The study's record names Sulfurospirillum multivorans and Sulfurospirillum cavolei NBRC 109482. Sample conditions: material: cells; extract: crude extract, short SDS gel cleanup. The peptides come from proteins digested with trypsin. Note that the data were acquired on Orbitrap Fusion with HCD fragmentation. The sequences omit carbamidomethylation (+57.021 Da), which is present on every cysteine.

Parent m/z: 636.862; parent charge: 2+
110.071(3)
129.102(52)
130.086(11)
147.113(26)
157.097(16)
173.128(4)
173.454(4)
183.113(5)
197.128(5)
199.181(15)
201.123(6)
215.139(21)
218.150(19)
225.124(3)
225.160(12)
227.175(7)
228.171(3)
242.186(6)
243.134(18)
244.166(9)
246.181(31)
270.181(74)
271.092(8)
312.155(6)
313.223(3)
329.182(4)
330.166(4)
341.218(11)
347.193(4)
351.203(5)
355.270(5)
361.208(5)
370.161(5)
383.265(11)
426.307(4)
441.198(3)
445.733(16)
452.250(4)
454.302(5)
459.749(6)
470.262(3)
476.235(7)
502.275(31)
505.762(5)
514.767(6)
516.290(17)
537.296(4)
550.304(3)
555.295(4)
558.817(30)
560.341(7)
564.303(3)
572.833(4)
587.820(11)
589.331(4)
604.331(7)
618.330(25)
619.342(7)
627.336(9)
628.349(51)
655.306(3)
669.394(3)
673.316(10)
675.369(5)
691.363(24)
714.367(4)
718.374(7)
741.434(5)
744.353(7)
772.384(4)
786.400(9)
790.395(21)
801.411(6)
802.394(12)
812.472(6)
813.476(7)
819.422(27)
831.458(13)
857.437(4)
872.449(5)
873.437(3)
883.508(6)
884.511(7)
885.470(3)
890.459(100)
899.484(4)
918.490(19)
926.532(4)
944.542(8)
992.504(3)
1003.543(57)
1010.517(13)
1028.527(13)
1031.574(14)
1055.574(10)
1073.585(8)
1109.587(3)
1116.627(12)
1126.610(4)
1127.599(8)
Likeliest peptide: GVIIAQSKEEAK
Probability: 99%
Not ruled out: none in contention
Modifications: none
Elemental formula: C55H97N15O19
Explained intensity: 58%
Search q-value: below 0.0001
Protein's organism: Sulfurospirillum multivorans
Order taken from the database: G1-V2
Fragment ions: 129.10 -> a2, 130.09 -> y1-NH3, 147.11 -> y1, 157.10 -> b2, 199.18 -> internal-II-CO, 201.12 -> y2-NH3, 218.15 -> y2, 227.18 -> internal-II, 242.19 -> a3, 270.18 -> b3, 329.18 -> y3-H2O, 330.17 -> y3-NH3, 347.19 -> y3, 355.27 -> a4, 383.27 -> b4, 426.31 -> a5, 445.73 -> y8++, 454.30 -> b5, 476.24 -> y4, 502.28 -> y9++, 550.30 -> y10-NH3++, 555.30 -> b11-NH3++, 558.82 -> y10++, 604.33 -> y5, 628.35 -> precursor-NH3++, 669.39 -> b7, 691.36 -> y6, 801.41 -> y7-H2O, 802.39 -> y7-NH3, 819.42 -> y7, 872.45 -> y8-H2O, 873.44 -> y8-NH3, 890.46 -> y8, 926.53 -> b9, 1003.54 -> y9, 1055.57 -> b10, 1109.59 -> b11-NH3, 1116.63 -> y10, 1126.61 -> b11